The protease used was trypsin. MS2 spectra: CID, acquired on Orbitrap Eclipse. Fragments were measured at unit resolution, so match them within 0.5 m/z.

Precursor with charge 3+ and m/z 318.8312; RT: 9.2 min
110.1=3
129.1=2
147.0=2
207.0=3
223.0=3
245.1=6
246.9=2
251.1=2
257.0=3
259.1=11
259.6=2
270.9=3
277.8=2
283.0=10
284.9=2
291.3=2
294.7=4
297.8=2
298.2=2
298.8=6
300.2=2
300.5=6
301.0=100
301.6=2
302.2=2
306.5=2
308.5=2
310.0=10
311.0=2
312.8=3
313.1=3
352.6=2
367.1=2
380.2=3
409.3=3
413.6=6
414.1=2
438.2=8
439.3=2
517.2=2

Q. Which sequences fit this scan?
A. HLEHAGYK - 99%

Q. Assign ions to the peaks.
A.
223.0,a2
251.1,b2
259.1,b4++
294.7,b5++
310.0,y2
380.2,b3
409.3,y7++
438.2,y4
439.3,y4 iso1
517.2,b4